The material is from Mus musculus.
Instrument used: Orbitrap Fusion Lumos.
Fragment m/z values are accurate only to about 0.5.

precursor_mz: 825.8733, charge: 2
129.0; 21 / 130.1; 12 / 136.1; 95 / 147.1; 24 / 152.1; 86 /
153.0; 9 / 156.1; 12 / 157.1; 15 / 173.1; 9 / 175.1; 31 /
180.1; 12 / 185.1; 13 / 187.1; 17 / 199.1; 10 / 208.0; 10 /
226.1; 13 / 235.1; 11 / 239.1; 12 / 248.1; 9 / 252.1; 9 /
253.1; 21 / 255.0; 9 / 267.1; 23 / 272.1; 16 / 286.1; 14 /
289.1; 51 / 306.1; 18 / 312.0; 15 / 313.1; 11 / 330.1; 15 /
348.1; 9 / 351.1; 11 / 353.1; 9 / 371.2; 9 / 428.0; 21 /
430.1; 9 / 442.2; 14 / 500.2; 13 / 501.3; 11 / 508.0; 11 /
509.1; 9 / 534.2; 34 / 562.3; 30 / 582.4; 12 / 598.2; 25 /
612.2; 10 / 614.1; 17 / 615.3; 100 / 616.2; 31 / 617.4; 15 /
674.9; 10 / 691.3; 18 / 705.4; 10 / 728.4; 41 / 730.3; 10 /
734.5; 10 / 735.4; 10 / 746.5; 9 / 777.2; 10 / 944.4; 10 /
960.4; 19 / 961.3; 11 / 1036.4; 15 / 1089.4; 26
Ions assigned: 175.1 [y1 +R], 289.1 [y2 +N], 615.3 [y5 +PND], 730.3 [y6 +D], 960.4 [y8 +TE], 1089.4 [y9 +E], 312.0 [b3 +(-nh3)-QLS], 562.3 [b5 +IH], 691.3 [b6 +E], 1036.4 [b9 +TED], 157.1 [y1-18], 272.1 [y2-17], 500.2 [y4-18], 598.2 [y5-17], 208.0 [b2-17], 534.2 [a5], 616.2 [y5 M+1], 961.3 [y8 M+1]
Assignment: (-nh3)-QLSIHETEDPNDNR, 99%
Modifications: ammonia loss on the N-terminus | Elemental formula: C67H103N21O28 | Calculated mass: 1649.7281 Da | Error: +2.4 ppm | Share of listed intensity explained: 38% | Cleavages seen: 7 of 13 | Species: Mus musculus | Measured neutral mass: 1649.732 Da | Order taken from the database: Q1-S3, I4-H5, T7-E8, P10-D12